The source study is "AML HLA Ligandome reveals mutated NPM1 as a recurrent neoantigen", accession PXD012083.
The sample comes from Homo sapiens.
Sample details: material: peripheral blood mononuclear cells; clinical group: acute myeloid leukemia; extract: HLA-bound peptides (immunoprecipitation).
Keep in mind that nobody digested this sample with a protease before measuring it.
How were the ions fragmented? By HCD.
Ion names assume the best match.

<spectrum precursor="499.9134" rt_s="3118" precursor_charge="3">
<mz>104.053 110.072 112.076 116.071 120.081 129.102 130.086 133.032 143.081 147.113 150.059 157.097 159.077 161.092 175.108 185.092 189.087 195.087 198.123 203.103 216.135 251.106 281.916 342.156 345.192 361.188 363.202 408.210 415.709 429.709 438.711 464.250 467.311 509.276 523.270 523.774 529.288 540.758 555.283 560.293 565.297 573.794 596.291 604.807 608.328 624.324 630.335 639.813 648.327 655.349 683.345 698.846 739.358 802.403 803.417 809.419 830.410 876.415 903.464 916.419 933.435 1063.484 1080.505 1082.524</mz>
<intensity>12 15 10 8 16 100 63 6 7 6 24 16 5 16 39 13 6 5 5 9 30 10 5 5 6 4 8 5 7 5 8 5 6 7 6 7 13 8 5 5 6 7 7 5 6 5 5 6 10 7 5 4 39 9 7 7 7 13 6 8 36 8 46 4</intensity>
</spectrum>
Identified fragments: {"y1": 150.059, "y2": 251.106, "y6": 739.358, "y7": 876.415, "y7++": 438.711, "y8": 933.435, "y9": 1080.505, "y9++": 540.758, "y10++": 604.807, "y11++": 648.327, "y12++": 698.846, "b2": 203.103, "b5": 565.297, "b10++": 560.293, "b11++": 624.324, "y7-H2O++": 429.709, "y8-NH3": 916.419, "y9-NH3": 1063.484, "y10-NH3++": 596.291, "y11-NH3++": 639.813, "b2-H2O": 185.092, "a2": 175.108, "internal TS-CO": 161.092, "internal TS": 189.087, "internal GH": 195.087, "internal SK-H2O": 198.123, "internal SK": 216.135, "internal FGH": 342.156, "internal SKF-H2O": 345.192, "internal SKF": 363.202, "internal GHGR": 408.210, "internal TSKF": 464.250, "M immonium": 104.053, "H immonium": 110.072, "F immonium": 120.081}
Best candidate: TTSKFGHGRFQTM
Assignment confidence: secure
PTMs: none
Molecular formula: C65H100N20O19S
Monoisotopic mass: 1496.7194 Da
Share of listed intensity explained: 56%
Cleavages seen: 10 of 12
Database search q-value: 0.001